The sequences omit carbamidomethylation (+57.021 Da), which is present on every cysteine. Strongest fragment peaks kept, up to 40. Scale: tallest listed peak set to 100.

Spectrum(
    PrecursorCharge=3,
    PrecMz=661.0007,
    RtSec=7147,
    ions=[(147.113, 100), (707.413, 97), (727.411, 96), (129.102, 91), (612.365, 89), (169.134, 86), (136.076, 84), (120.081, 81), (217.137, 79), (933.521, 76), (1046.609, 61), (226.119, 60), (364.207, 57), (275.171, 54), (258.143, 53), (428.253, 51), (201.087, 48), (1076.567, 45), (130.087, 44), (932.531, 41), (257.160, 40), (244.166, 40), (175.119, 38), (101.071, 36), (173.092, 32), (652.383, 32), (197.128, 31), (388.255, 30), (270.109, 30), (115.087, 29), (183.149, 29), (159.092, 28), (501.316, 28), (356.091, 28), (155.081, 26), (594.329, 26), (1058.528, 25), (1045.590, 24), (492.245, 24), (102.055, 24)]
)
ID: AESAPLPVSADDTPEVLNR, 0.90
PTMs: none; Theoretical neutral mass: 1979.9800 Da; Matched intensity: 18%; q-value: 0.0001; Protein match: Phosphatidate cytidylyltransferase 2 (CDS2, O95674); Residues: 39-57; Precursor neutral mass: 1979.980 Da
Explained peaks: 102.06 E immonium, 173.09 a2, 175.12 y1, 201.09 b2, 270.11 b3-H2O, 364.21 y6^2+, 501.32 y4, 727.41 y6

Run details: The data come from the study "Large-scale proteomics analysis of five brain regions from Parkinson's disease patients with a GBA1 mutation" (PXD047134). The sample comes from Homo sapiens. Sample conditions: material: brain tissue; clinical group: control. enzyme=trypsin. Precursors were fragmented using HCD; instrument: Q Exactive HF.